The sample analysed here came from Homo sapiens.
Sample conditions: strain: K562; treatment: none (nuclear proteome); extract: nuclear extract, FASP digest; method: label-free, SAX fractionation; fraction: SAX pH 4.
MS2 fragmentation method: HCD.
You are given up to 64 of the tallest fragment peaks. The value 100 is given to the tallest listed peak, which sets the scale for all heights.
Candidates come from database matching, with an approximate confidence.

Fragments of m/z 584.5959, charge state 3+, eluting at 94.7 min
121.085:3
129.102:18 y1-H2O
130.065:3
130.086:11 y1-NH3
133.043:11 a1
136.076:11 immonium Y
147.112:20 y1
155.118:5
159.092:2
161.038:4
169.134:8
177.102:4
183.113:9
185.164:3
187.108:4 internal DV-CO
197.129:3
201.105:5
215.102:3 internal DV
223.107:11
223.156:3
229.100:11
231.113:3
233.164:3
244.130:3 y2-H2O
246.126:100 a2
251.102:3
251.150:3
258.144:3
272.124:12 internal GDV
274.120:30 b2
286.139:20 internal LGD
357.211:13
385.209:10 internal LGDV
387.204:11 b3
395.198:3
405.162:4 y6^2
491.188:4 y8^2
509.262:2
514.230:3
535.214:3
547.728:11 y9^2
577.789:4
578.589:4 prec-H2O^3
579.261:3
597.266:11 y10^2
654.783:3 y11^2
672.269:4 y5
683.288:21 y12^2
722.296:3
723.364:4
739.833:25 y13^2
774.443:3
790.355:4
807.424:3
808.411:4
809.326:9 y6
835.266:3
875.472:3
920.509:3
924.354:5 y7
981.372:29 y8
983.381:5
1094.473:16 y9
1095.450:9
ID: C(cam)LLGDVLGDHSC(cam)YDK
Est. probability: 99%
Modified residues: carbamidomethylation on C1 and carbamidomethylation on C12 | Elemental formula: C73H114N20O26S2 | Monoisotopic mass: 1750.7655 Da | Mass error: +0.2 ppm | Backbone bonds with an ion: 10 of 14 | Protein's organism: Homo sapiens | Stretches of unproven order: C1-L2, S11-D14